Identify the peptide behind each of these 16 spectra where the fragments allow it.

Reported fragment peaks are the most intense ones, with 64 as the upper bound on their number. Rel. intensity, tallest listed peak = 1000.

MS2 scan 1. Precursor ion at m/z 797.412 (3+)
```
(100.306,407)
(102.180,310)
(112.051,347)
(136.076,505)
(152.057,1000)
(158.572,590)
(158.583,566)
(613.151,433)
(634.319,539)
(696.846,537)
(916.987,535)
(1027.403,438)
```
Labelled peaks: nothing assigned
Top candidate: unassigned

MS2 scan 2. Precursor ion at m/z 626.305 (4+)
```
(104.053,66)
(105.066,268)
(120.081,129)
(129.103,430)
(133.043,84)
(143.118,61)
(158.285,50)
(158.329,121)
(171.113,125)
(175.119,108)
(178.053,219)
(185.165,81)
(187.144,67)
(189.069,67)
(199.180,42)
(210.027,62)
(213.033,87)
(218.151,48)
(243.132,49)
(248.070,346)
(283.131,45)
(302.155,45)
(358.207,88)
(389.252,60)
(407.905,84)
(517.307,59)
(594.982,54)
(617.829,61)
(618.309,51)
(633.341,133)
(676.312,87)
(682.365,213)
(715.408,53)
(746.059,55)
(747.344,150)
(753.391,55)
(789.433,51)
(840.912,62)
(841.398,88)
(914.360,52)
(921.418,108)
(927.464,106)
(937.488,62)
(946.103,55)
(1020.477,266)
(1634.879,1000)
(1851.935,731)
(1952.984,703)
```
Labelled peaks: 175.12: y1 +R, 682.37: y11^2+, 789.43: y13^2+ +TI, 1634.88: y14 +G, 1851.94: y16 +GC(+57.02), 1952.98: y17 +T, 248.07: b2 +SC(+57.02), 143.12: GL-CO internal, 171.11: GL internal, 189.07: MG internal, 243.13: EL internal, 302.16: MGL internal, 104.05: immonium M, 120.08: immonium F, 133.04: immonium C(cam)
Top candidate: SC(+57.02)MGLTGC(+57.02)GTIDELRTKAEFVR via the M+1 peak
Chance of being right: 90%
Formula: C103H173N31O35S3; Calculated mass: 2500.1872 Da

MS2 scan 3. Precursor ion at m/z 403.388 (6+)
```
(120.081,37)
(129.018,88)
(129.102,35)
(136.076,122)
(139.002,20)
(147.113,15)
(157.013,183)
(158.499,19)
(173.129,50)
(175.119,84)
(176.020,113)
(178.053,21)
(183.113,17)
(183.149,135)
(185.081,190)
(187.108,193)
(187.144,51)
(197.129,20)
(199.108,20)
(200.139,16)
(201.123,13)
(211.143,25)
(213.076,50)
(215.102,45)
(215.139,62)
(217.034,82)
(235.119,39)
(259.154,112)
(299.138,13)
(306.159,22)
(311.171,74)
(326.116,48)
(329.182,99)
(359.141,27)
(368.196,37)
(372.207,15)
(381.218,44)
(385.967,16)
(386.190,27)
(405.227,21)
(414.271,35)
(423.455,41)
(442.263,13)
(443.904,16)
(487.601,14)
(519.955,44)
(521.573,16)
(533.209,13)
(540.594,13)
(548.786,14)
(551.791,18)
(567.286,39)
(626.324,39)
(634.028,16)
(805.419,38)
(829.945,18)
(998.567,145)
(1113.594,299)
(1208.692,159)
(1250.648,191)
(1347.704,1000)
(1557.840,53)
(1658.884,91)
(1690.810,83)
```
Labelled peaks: 175.12: y1 +R, 998.57: y8, 1113.59: y9 +N(+0.98), 1250.65: y10 +H, 1347.70: y11 +P, 487.60: y12^3+ +I, 1557.84: y13 +P, 519.96: y13^3+, 1658.88: y14 +T, 829.95: y14^2+, 215.14: b2 +IT, 329.18: b3 +N, 442.26: b4 +I, 548.79: y9-NH3^2+, 197.13: b2-H2O, 311.17: b3-H2O, 187.14: a2, 414.27: a4, 173.13: VT-CO internal, 183.11: VT-H2O internal, 183.15: PI-CO internal, 187.11: DV-CO internal, 199.11: TP internal, 201.12: VT internal, 211.14: PI internal, 215.10: DV internal, 235.12: PH internal
Top candidate: ITNITDVTPIPHN(+0.98)GC(+57.02)RPPKKR
Chance of being right: 98%
Formula: C104H175N33O31S; Calculated mass: 2414.2852 Da

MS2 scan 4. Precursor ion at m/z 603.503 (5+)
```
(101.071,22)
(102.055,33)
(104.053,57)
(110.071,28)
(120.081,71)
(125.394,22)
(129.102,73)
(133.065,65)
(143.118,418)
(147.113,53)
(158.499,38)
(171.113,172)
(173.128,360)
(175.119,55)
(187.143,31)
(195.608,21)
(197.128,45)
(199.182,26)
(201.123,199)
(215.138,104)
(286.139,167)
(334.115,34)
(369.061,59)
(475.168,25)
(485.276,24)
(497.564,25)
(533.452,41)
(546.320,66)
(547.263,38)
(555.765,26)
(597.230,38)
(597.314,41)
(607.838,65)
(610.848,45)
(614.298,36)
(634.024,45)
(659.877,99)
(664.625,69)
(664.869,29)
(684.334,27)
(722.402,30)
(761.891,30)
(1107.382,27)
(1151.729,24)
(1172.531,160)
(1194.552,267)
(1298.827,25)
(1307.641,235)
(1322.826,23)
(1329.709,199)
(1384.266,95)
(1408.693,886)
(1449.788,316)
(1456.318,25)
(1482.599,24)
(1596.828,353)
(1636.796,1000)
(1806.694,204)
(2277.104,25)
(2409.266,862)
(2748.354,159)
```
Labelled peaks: 147.11: y1 +K, 546.32: y10^2+, 659.88: y12^2+ +VQ, 1449.79: y13 +M, 1596.83: y14 +M(+15.99), 201.12: b2 +TV, 684.33: b6, 1172.53: b12, 129.10: y1-H2O, 2748.35: y26-CH4SO, 173.13: a2, 101.07: immonium Q, 104.05: immonium M, 110.07: immonium H
Top candidate: TVDDRPYGGGPGMLM(+15.99)MVQPLRDAIHAAK via the M+1 peak
Chance of being right: 40%
Runners-up: TVDDRPYGGGPGM(+15.99)LMMVQPLRDAIHAAK via the M+1 peak (prob. 30%); TVDDRPYGGGPGMLMM(+15.99)VQPLRDAIHAAK via the M+1 peak (prob. 20%)
The site of the modification is ambiguous.

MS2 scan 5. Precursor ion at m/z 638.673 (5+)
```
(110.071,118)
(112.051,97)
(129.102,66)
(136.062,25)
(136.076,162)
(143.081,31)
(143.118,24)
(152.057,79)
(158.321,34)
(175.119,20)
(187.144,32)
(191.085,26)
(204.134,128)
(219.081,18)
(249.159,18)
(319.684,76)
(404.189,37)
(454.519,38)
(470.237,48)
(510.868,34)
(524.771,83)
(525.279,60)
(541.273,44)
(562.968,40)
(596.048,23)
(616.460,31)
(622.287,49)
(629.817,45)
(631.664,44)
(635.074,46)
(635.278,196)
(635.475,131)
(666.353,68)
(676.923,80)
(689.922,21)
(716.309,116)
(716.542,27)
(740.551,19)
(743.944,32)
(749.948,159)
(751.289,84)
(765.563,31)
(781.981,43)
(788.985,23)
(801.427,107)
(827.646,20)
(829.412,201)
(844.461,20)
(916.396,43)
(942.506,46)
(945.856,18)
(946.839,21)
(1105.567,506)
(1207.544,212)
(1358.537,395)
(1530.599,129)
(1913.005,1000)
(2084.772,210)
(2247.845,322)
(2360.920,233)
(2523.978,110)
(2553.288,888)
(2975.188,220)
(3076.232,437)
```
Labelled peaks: 204.13: y2 +GK, 470.24: y4 +HE, 541.27: y5 +A, 404.19: y7^2+ +EH, 1207.54: y10 +RED, 1358.54: y11 +C(+47.98), 1530.60: y13 +GD, 510.87: y13^3+, 945.86: y16^2+ +C(+57.02)AE, 2084.77: y18 +GH, 2247.85: y19 +Y, 749.95: y19^3+, 2360.92: y20 +L, 2523.98: y21 +Y, 2975.19: y25, 3076.23: y26 +T, 666.35: b6, 829.41: b7 +Y, 942.51: b8 +L, 1105.57: b9 +Y, 916.40: b16^2+, 129.10: y1-H2O, 187.14: a2, 801.43: a7, 635.07: precursor-H2O^5+, 635.28: precursor-NH3^5+, 110.07: immonium H, 136.08: immonium Y, 635.48: precursor-NH3^5+ 13C
Top candidate: LTNHSLYLYGHC(+57.02)AEGDC(+47.98)REDEHAHEGK
Chance of being right: 85%
Runners-up: another sequence or form (prob. 15%)
Formula: C131H193N41O49S2; Calculated mass: 3188.3312 Da

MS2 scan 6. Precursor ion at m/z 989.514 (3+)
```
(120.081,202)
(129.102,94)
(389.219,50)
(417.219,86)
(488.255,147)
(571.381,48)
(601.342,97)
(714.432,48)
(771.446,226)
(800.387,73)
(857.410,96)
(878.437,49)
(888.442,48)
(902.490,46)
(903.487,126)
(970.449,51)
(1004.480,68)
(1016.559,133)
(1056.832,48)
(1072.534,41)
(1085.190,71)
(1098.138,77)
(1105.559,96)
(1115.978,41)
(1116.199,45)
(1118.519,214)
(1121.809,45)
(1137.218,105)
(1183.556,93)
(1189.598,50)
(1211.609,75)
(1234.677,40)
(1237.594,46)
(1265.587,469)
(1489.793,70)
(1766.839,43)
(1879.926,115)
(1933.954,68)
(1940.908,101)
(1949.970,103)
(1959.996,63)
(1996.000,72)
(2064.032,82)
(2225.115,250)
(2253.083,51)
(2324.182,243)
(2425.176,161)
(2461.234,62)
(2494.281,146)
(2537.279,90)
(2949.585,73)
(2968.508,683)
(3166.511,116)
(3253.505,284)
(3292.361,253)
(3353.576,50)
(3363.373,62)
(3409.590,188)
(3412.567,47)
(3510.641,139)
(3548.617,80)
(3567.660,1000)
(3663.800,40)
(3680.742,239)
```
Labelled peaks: 417.22: y4, 488.26: y5 +A, 601.34: y6 +L, 714.43: y7 +L, 771.45: y8 +G, 902.49: y9 +M, 903.49: y18^2+, 857.41: b19-NH3^2+, 120.08: immonium F
Top candidate: AGETLGIVGESGSGKSQTAFALMGLLAANGR via the M+3 peak
Chance of being right: 60%
Runners-up: another sequence or form (prob. 40%)

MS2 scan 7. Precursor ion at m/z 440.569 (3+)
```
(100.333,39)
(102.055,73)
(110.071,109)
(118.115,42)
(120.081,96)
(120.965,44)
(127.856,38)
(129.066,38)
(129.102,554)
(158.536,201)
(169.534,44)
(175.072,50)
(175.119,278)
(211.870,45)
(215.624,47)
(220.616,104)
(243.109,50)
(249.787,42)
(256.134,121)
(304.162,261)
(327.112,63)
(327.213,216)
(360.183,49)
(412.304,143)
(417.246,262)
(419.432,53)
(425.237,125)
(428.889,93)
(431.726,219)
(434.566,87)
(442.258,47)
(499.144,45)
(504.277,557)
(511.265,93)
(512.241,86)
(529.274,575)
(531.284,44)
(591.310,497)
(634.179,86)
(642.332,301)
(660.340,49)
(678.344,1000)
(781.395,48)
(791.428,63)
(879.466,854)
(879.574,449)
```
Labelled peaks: 175.12: y1 +R, 304.16: y2 +E, 417.25: y3 +I, 504.28: y4 +S, 591.31: y5 +S, 678.34: y6 +S, 791.43: y7 +L, 529.27: b5, 220.62: b4-H2O^2+, 511.27: b5-H2O, 256.13: b5-H2O^2+, 434.57: precursor-H2O^3+, 175.07: SS internal, 243.11: NQ internal, 102.06: immonium E
Top candidate: KNQSALSSSIER
Chance of being right: 99%
Formula: C53H94N18O21; Calculated mass: 1318.6841 Da

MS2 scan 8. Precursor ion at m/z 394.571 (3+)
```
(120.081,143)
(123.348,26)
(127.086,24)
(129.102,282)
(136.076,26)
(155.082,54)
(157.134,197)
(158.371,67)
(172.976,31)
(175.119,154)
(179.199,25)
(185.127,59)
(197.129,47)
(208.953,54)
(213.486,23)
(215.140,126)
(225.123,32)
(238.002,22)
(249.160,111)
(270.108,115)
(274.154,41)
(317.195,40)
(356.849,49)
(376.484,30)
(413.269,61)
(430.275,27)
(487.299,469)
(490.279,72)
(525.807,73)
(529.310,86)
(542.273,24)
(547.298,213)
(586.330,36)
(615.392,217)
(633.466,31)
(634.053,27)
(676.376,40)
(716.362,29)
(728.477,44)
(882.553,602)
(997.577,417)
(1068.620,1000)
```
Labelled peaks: 175.12: y1 +R, 317.20: y3 +AA, 430.28: y4 +L, 487.30: y5 +G, 615.39: y6 +K, 728.48: y7 +L, 413.27: y8^2+ +P, 882.55: y9 +G, 997.58: y10 +D, 1068.62: y11 +A, 185.13: b2 +IA, 525.81: y11-H2O^2+, 157.13: a2, 127.09: GP-CO internal, 155.08: GP internal, 270.11: DGP internal
Top candidate: IADGPLKGLAAR
Chance of being right: 99%
Formula: C52H92N16O15; Calculated mass: 1180.6928 Da

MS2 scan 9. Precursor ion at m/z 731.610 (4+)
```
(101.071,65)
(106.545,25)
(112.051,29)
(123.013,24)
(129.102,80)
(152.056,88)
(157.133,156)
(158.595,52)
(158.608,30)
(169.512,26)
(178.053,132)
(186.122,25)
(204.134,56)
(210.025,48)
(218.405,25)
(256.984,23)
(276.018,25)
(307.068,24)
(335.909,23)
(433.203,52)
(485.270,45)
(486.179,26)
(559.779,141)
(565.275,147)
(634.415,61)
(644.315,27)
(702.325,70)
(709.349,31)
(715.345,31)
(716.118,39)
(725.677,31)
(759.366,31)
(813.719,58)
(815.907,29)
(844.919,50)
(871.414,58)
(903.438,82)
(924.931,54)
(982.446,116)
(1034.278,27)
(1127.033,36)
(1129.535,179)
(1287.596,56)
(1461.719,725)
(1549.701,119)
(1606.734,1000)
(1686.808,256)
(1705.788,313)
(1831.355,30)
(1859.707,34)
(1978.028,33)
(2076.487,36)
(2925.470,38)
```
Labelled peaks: 204.13: y2 +GK, 433.20: y4 +ND, 1129.54: y11, 565.28: y11^2+, 1287.60: y13 +GT, 644.32: y13^2+, 1549.70: y15 +FD, 1606.73: y16 +G, 1705.79: y17 +V, 1127.03: y22^2+, 485.27: b5, 559.78: b11^2+, 129.10: y1-H2O, 186.12: y2-H2O, 157.13: a2, 101.07: immonium Q
Top candidate: ALQTAGKSDVM(+15.99)VVGFDGTPDGEKAVNDGK via the M+1 peak
Chance of being right: 90%
Formula: C123H200N34O46S; Calculated mass: 2921.4077 Da

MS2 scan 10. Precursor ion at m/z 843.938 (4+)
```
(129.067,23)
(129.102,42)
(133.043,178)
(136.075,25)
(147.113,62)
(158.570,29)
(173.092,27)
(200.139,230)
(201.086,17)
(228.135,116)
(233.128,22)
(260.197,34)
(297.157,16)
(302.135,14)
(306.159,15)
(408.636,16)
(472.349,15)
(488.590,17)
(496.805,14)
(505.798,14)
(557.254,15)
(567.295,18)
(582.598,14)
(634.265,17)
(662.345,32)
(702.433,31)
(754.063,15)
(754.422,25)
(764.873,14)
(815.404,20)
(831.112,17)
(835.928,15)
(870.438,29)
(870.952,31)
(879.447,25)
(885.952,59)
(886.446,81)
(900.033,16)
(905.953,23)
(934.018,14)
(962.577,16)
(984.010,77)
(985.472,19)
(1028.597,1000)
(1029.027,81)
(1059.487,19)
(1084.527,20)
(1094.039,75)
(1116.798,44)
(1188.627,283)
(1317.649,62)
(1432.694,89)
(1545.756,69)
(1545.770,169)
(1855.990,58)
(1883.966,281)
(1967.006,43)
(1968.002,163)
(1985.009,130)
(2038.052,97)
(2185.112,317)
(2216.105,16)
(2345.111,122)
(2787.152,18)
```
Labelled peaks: 147.11: y1 +K, 260.20: y2 +L, 472.35: y4 +IV, 702.43: y6 +TE, 1028.60: y9 +PTQ, 1188.63: y10 +C(+57.02), 1317.65: y11 +E, 228.14: b2 +NL, 1432.69: b13, 1545.77: b14 +L, 885.95: b17^2+ +PAG, 1883.97: b18 +I, 1985.01: b19 +T, 662.35: b19^3+, 2185.11: b21 +AE, 2345.11: b22 +C(+57.02), 129.10: y1-H2O, 505.80: y9-H2O^2+, 905.95: y17-NH3^2+, 297.16: b3-H2O, 764.87: b14-NH3^2+, 1967.01: b19-H2O, 1968.00: b19-NH3, 984.01: b19-H2O^2+, 2038.05: b20-H2O, 1084.53: b21-NH3^2+, 200.14: a2, 1855.99: a18, 129.07: AG internal, 173.09: TA internal, 201.09: AE internal, 302.14: TAE internal, 557.25: PTQTE internal, 133.04: immonium C(cam), 886.45: b17^2+ 13C
Top candidate: NLSLGFSHPVDHQLPAGITAEC(+57.02)PTQTEIVLK
Chance of being right: 90%
Formula: C149H238N40O47S; Calculated mass: 3371.7184 Da

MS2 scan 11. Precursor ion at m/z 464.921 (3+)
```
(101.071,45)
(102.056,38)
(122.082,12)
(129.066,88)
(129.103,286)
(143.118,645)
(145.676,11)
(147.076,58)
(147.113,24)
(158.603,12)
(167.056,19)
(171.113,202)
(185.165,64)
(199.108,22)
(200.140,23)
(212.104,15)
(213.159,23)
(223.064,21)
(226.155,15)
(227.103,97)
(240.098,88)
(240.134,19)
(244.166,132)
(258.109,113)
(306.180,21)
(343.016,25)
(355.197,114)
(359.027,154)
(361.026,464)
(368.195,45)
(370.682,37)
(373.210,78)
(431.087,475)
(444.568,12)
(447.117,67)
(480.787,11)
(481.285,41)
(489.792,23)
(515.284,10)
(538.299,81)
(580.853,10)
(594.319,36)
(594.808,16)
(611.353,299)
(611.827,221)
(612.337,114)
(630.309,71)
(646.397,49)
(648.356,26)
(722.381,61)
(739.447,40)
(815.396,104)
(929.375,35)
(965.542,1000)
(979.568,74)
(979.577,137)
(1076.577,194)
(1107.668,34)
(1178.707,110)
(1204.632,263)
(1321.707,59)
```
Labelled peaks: 147.11: y1 +K, 244.17: y2 +P, 611.35: y6, 306.18: y6^2+, 739.45: y7 +K, 965.54: y9 +PE, 611.83: y11^2+ +EQ, 1321.71: y12 +V, 171.11: b2 +AV, 129.10: y1-H2O, 226.16: y2-H2O, 355.20: y3-NH3, 594.32: y6-NH3, 1076.58: y10-NH3, 538.30: y10-H2O^2+, 1204.63: y11-H2O, 143.12: a2, 199.11: PE-CO internal, 227.10: PE internal, 240.10: EQ-H2O internal, 240.13: PAA internal, 258.11: EQ internal, 368.20: PAAQ internal, 101.07: immonium Q, 102.06: immonium E
Top candidate: AVEQPEKPAAQPK
Chance of being right: 99%
Formula: C61H101N17O20; Calculated mass: 1391.7409 Da

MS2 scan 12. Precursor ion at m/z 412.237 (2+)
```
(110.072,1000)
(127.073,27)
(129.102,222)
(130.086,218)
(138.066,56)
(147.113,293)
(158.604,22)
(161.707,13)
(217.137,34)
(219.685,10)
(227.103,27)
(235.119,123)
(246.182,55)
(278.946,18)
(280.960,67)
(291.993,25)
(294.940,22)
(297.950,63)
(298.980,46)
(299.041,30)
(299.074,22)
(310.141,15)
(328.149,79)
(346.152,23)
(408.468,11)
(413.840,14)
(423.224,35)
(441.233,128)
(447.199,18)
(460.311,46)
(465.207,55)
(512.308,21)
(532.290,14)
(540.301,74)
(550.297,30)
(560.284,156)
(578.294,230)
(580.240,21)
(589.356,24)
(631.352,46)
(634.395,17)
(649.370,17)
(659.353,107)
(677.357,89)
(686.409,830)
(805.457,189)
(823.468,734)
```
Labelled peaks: 147.11: y1 +K, 246.18: y2 +V, 460.31: y4 +TL, 589.36: y5 +E, 686.41: y6 +P, 235.12: b2 +HP, 465.21: b4 +ET, 578.29: b5 +L, 677.36: b6 +V, 129.10: y1-H2O, 130.09: y1-NH3, 346.15: b3-H2O, 447.20: b4-H2O, 560.28: b5-H2O, 659.35: b6-H2O, 550.30: a5, 649.37: a6, 823.47: precursor, 227.10: PE internal, 310.14: PET-H2O internal, 328.15: PET internal, 441.23: PETL internal, 540.30: PETLV internal, 110.07: immonium H
Top candidate: HPETLVK
Chance of being right: 99%
Formula: C37H62N10O11; Calculated mass: 822.4600 Da

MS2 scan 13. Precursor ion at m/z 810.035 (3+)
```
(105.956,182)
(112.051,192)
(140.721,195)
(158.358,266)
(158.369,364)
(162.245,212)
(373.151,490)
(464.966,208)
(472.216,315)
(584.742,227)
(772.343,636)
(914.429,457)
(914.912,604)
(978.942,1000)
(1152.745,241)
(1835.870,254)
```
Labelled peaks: nothing assigned
Top candidate: none found

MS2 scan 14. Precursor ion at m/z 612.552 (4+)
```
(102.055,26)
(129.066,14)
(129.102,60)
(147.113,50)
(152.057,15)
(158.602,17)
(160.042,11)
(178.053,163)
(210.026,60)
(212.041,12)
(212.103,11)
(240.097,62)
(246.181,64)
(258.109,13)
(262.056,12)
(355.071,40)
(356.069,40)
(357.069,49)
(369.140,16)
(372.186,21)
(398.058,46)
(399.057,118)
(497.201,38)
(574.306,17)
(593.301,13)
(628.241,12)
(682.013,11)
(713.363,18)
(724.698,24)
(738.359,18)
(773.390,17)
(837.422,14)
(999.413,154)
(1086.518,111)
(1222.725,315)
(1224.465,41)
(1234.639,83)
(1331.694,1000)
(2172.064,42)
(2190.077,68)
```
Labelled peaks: 147.11: y1 +K, 246.18: y2 +V, 574.31: y10^2+, 1234.64: y11 +S, 1331.69: y12 +P, 773.39: y14^2+ +DV, 837.42: y15^2+ +Q, 2190.08: y19, 258.11: b2 +EQ, 129.10: y1-H2O, 2172.06: y19-H2O, 240.10: b2-H2O, 369.14: b3-H2O, 497.20: b4-H2O, 628.24: b5-H2O, 999.41: b8-H2O, 102.06: a1, 372.19: KQD internal
Top candidate: EQEQMKQDVPSFRPGDTVEVK
Chance of being right: 90%
Formula: C104H167N29O37S; Calculated mass: 2446.1798 Da

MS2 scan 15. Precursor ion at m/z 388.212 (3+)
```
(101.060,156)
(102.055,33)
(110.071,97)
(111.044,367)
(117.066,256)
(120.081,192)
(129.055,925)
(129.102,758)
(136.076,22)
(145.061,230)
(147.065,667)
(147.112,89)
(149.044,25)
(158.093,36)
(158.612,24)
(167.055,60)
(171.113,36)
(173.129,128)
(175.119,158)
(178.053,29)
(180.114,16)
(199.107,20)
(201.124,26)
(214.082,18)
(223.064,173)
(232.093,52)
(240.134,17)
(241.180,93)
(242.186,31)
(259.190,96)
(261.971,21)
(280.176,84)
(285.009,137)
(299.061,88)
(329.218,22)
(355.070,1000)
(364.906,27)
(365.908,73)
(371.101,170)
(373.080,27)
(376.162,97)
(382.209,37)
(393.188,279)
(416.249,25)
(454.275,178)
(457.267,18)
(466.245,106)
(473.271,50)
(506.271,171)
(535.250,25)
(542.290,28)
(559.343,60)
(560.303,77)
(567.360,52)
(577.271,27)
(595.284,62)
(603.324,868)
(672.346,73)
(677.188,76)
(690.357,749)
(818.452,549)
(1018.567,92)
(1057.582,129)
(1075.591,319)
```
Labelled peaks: 175.12: y1 +R, 393.19: y2 +W(+31.99), 506.27: y3 +I, 603.32: y4 +P, 690.36: y5 +S, 818.45: y6 +K, 1018.57: y8 +SI, 1075.59: y9 +G, 145.06: b2 +SG, 232.09: b3 +S, 473.27: b5 +IK, 560.30: b6 +S, 158.09: y1-NH3, 376.16: y2-NH3, 672.35: y5-H2O, 457.27: y7-H2O^2+, 1057.58: y9-H2O, 214.08: b3-H2O, 542.29: b6-H2O, 117.07: a2, 382.21: precursor-H2O^3+, 173.13: SI-CO internal, 201.12: SI internal, 242.19: IK internal, 329.22: SIK internal, 416.25: SIKS internal
Top candidate: SGSIKSPIW(+31.99)R
Chance of being right: 90%
Formula: C51H83N15O16; Calculated mass: 1161.6142 Da

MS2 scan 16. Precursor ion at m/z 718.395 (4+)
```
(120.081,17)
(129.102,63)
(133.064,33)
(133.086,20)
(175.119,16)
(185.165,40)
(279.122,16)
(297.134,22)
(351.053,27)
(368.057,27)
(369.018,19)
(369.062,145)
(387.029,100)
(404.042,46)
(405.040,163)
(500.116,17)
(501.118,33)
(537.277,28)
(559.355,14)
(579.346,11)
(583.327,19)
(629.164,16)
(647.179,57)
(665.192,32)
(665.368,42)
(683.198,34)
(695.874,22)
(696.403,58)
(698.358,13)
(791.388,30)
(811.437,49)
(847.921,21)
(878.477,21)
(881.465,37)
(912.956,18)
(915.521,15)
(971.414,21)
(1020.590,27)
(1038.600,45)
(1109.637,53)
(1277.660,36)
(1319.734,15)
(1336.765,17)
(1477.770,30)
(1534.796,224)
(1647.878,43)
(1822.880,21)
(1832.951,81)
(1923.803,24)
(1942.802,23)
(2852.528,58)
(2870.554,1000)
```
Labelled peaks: 175.12: y1 +R, 537.28: y5, 665.37: y6 +K, 878.48: y8 +NV, 1277.66: y12, 695.87: y13^2+ +L, 1477.77: y14 +S, 1534.80: y15 +G, 1647.88: y16 +L, 881.47: y17^2+ +N, 1832.95: y18 +A, 811.44: b7, 1038.60: b9 +KV, 1109.64: b10 +A, 1336.77: b12 +NL, 583.33: b5-H2O, 1020.59: b9-H2O, 1319.73: b12-NH3, 2870.55: precursor
Top candidate: M(+15.99)QVILLD(-18.01)KVANLGSLGDQVNVKAGYAR
Chance of being right: 25%
Runners-up: another sequence or form (prob. 75%)

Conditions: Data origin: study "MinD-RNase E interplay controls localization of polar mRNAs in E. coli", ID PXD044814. The analysed material came from Escherichia coli. The protease used was trypsin. Spectra were acquired on Q Exactive Plus. Fragment peaks have been charge-reduced to 1+ wherever their charge could be determined.